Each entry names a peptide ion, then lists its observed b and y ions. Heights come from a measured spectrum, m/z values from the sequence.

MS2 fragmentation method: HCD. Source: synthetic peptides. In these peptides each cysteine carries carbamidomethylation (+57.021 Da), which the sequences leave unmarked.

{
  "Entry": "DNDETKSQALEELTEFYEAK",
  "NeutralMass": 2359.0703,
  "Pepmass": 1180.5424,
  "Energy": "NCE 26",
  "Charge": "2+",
  "peaks": [[218.15, 674, "y2"], [347.19, 164, "y3"], [474.15, 150, "b4"], [510.26, 526, "y4"], [575.19, 585, "b5"], [657.32, 870, "y5"], [703.29, 326, "b6"], [786.37, 370, "y6"], [790.32, 354, "b7"], [887.41, 710, "y7"], [893.45, 571, "y15^2+"], [918.38, 647, "b8"], [925.92, 127, "b16^2+"], [943.97, 999, "y16^2+"], [989.42, 378, "b9"], [1000.50, 384, "y8"], [1008.49, 464, "y17^2+"], [1066.01, 350, "y18^2+"], [1102.50, 419, "b10"], [1123.03, 968, "y19^2+"], [1129.54, 695, "y9"], [1231.54, 326, "b11"], [1258.58, 769, "y10"], [1371.67, 470, "y11"], [1442.70, 478, "y12"], [1657.80, 466, "y14"]]
}

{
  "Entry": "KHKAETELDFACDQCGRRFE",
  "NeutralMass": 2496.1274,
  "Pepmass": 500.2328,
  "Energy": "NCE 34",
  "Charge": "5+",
  "peaks": [[148.06, 309, "y1"], [226.12, 30, "y3^2+"], [266.16, 73, "b2"], [295.13, 12, "y2"], [332.68, 19, "y5^2+"], [348.20, 15, "b6^2+"], [409.84, 52, "y9^3+"], [412.72, 143, "b7^2+"], [469.26, 141, "b8^2+"], [476.72, 407, "y7^2+"], [526.77, 519, "b9^2+"], [534.24, 359, "y8^2+"], [594.34, 29, "b5"], [600.31, 195, "b10^2+"], [614.25, 999, "y9^2+"], [635.82, 37, "b11^2+"], [649.77, 309, "y10^2+"], [695.38, 14, "b6"], [723.31, 49, "y11^2+"], [780.82, 20, "y12^2+"], [824.43, 28, "b7"], [1052.54, 30, "b9"]]
}

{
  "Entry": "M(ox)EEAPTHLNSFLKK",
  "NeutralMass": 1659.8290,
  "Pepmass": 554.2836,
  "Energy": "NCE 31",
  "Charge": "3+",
  "peaks": [[147.11, 502, "y1"], [275.21, 182, "y2"], [277.09, 281, "b2"], [388.29, 69, "y3"], [406.13, 189, "b3"], [406.67, 88, "b7^2+"], [425.26, 29, "y7^2+"], [463.21, 19, "b8^2+"], [477.16, 73, "b4"], [493.79, 250, "y8^2+"], [520.23, 26, "b9^2+"], [535.36, 27, "y4"], [544.32, 132, "y9^2+"], [563.75, 39, "b10^2+"], [592.84, 999, "y10^2+"], [628.36, 716, "y11^2+"], [637.28, 18, "b11^2+"], [675.27, 28, "b6"], [692.88, 526, "y12^2+"], [736.44, 268, "y6"], [757.40, 215, "y13^2+"], [812.32, 20, "b7"], [849.52, 240, "y7"], [925.41, 11, "b8"], [986.58, 69, "y8"], [1087.63, 34, "y9"], [1126.48, 14, "b10"], [1184.68, 33, "y10"], [1273.55, 16, "b11"], [1386.64, 17, "b12"]]
}

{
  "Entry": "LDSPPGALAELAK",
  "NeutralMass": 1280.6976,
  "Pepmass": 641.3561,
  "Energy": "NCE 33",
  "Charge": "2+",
  "peaks": [[147.11, 305, "y1"], [218.15, 61, "y2"], [229.12, 334, "b2"], [316.15, 86, "b3"], [413.20, 26, "b4"], [435.26, 268, "y9^2+"], [483.78, 999, "y10^2+"], [527.30, 66, "y11^2+"], [531.31, 69, "y5"], [638.31, 36, "b7"], [644.40, 46, "y6"], [772.46, 114, "y8"], [869.51, 523, "y9"], [966.56, 137, "y10"], [1053.59, 52, "y11"], [1168.62, 40, "y12"]]
}

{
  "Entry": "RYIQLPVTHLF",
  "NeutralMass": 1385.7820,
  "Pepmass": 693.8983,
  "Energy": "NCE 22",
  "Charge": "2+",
  "peaks": [[166.09, 97, "y1"], [279.17, 69, "y2"], [433.26, 51, "b3"], [554.82, 566, "b9^2+"], [611.36, 999, "b10^2+"], [674.40, 155, "b5"], [870.52, 64, "b7"], [971.57, 182, "b8"]]
}

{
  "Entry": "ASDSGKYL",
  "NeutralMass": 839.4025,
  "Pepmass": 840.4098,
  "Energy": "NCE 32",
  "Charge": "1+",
  "peaks": [[159.08, 92, "b2"], [274.10, 155, "b3"], [295.17, 135, "y2"], [361.14, 276, "b4"], [418.16, 356, "b5"], [423.26, 275, "y3"], [480.28, 110, "y4"], [546.25, 445, "b6"], [567.31, 170, "y5"], [682.34, 61, "y6"], [709.32, 999, "b7"], [769.37, 35, "y7"]]
}

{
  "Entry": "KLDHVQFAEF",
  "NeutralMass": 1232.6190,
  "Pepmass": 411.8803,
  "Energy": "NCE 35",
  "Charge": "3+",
  "peaks": [[166.09, 999, "y1"], [242.19, 9, "b2"], [247.64, 13, "b4^2+"], [297.17, 40, "b5^2+"], [361.20, 373, "b6^2+"], [434.74, 211, "b7^2+"], [470.26, 64, "b8^2+"], [494.27, 99, "b4"], [593.34, 113, "b5"], [721.40, 117, "b6"], [868.47, 32, "b7"], [939.50, 23, "b8"]]
}

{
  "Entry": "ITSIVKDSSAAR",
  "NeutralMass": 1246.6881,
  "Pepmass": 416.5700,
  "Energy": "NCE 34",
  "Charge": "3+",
  "peaks": [[159.10, 5, "y3^2+"], [175.12, 305, "y1"], [202.62, 3, "y4^2+"], [215.14, 296, "b2"], [246.16, 70, "y2"], [302.17, 185, "b3"], [317.19, 102, "y3"], [367.69, 627, "y7^2+"], [404.23, 149, "y4"], [415.26, 2, "b4"], [417.23, 424, "y8^2+"], [473.77, 101, "y9^2+"], [491.26, 664, "y5"], [517.29, 321, "y10^2+"], [537.30, 12, "b11^2+"], [567.81, 279, "y11^2+"], [606.28, 999, "y6"], [734.38, 810, "y7"], [833.45, 572, "y8"], [946.53, 64, "y9"], [1033.56, 9, "y10"]]
}

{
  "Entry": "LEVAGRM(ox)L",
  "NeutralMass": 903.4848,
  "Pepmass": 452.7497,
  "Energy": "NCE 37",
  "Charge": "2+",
  "peaks": [[132.10, 37, "y1"], [243.13, 999, "b2"], [279.14, 48, "y2"], [282.15, 28, "y5^2+"], [342.20, 48, "b3"], [435.24, 13, "y3"], [492.26, 293, "y4"], [563.30, 615, "y5"], [662.37, 496, "y6"], [773.40, 35, "b7"], [791.41, 138, "y7"]]
}

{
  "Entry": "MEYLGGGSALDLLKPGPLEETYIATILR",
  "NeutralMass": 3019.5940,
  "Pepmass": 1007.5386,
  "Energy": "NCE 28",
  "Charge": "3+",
  "peaks": [[175.12, 33, "y1"], [261.09, 630, "b2"], [401.29, 18, "y3"], [424.15, 816, "b3"], [502.33, 25, "y4"], [537.24, 133, "b4"], [573.37, 57, "y5"], [594.26, 54, "b5"], [651.28, 47, "b6"], [686.46, 57, "y6"], [709.90, 30, "y12^2+"], [786.94, 444, "y14^2+"], [849.52, 39, "y7"], [850.98, 307, "y15^2+"], [907.52, 80, "y16^2+"], [950.57, 34, "y8"], [964.07, 128, "y17^2+"], [979.46, 48, "b10"], [1021.58, 197, "y18^2+"], [1078.12, 157, "y19^2+"], [1079.61, 80, "y9"], [1094.48, 35, "b11"], [1113.64, 157, "y20^2+"], [1157.16, 96, "y21^2+"], [1185.67, 140, "y22^2+"], [1207.57, 29, "b12"], [1208.65, 59, "y10"], [1214.18, 271, "y23^2+"], [1242.69, 999, "y24^2+"], [1299.23, 261, "y25^2+"], [1320.65, 32, "b13"], [1380.76, 112, "y26^2+"], [1572.86, 332, "y14"], [1700.96, 27, "y15"]]
}